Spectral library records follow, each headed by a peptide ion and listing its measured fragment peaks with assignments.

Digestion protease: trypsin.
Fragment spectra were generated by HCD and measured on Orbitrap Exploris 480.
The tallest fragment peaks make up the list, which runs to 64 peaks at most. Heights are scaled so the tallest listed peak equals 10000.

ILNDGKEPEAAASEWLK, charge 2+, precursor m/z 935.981
1724.859	282 (b16)
1644.791	587 (y15)
1611.762	468 (b15)
1530.756	632 (y14)
1425.685	1472 (b14)
1415.717	1101 (y13)
1358.703	581 (y12)
1230.598	3820 (y11)
1213.534	391
1212.593	551 (y11-H2O)
1209.614	529 (b12)
1138.565	605 (b11)
1101.558	10000 (y10)
1067.534	455 (b10)
996.502	372 (b9)
983.418	301
955.451	392
926.974	718 (prec-H2O^2)
918.441	542
879.438	625 (y16^2)
875.465	948 (y8)
871.439	584
836.378	579
822.896	1693 (y15^2)
804.424	924 (y7)
790.359	725
770.403	4953 (b7)
765.883	310 (y14^2)
753.387	523 (b7-NH3)
752.396	1255 (b7-H2O)
742.399	327
733.386	833 (y6)
708.284	880
662.352	1012 (y5)
657.312	350
656.288	331
641.359	1408 (b6)
623.356	301 (b6-H2O)
575.319	392 (y4)
544.235	424
536.251	403
528.279	339
513.267	432 (b5)
456.244	951 (b4)
446.275	1427 (y3)
415.196	616 (int. NDGK)
397.184	294
375.224	283
343.161	390 (int. LND)
341.219	720 (b3)
326.170	296
315.166	316 (int. GKE)
287.098	370 (int. NDG)
260.196	1202 (y2)
230.076	530 (int. ND)
227.175	1485 (b2)
199.180	1535 (a2)
186.124	519 (int. GK)
175.119	393
159.091	1885 (immonium W)
147.113	1345 (y1)
130.086	357 (y1-NH3)
130.065	398
129.102	1058 (y1-H2O)
Match probability: 0.99

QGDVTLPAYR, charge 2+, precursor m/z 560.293
1051.542	1072
1006.496	890
1004.497	4270
991.524	1050 (y9)
935.439	1179
933.446	8198
932.974	707
923.496	1072
890.478	1769
875.964	763
862.410	3340
840.440	1004
839.940	737
822.444	941
819.470	1049 (y7)
804.423	1024
761.442	1609
733.364	5820
720.403	4575 (y6)
707.419	1024
704.884	668
648.353	2861
630.352	650
619.353	2177 (y5)
602.325	4292 (y5-NH3)
578.380	750
551.287	3269 (prec-H2O^2)
506.270	6494 (y4)
489.241	3315 (y4-NH3)
484.206	823 (b5-NH3)
466.192	2651
431.310	687
425.239	1058
400.183	849 (b4)
385.209	869
360.199	926
357.175	884
355.159	1985
329.144	1936
319.197	660
303.213	615
301.114	803 (b3)
283.103	881 (b3-H2O)
272.124	1039 (int. GDV)
258.108	5479
256.165	2198
244.093	936
240.134	842
228.133	1819
227.175	4028
201.087	2130
199.180	10000
187.071	1959
185.128	9678
183.113	847
175.119	3535 (y1)
173.092	1111
159.076	1267
157.133	7388
143.081	5454
129.102	3269
115.086	4653
102.055	777
101.071	1070 (a1)
Match probability: 0.99

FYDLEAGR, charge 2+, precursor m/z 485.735
951.494	790
874.461	1483
857.522	779
852.430	2163
823.402	2610 (y7)
765.397	679
758.439	7896
757.421	877
745.419	1976
729.457	797
674.389	754
671.426	1177
660.331	10000 (y6)
659.372	1520
654.395	1746
616.361	1121
614.312	940
579.336	2173
551.259	658
545.303	2866 (y5)
512.281	1815
501.314	3008
476.245	790
458.274	1161
432.218	1481 (y4)
426.167	1271 (b3)
387.273	796
370.196	685
311.141	678 (b2)
303.177	1262 (y3)
290.171	1433
283.144	5581 (a2)
274.187	1155
272.171	1382
229.117	904
227.101	1167
215.139	2195
213.160	1326
203.103	900
201.123	1017
199.181	1530
199.108	845
197.128	1355
187.144	4119
186.088	784
185.165	3906
185.092	1189
175.119	4092 (y1)
171.112	1026
169.134	794
158.092	731 (y1-NH3)
157.133	720
147.113	1320
143.118	1731
143.081	1477
136.076	8359 (immonium Y)
129.102	3118
129.066	1799
127.087	809
120.081	8979 (immonium F)
115.087	3013
110.071	6006
102.055	2217 (immonium E)
101.071	3066
Match probability: 0.99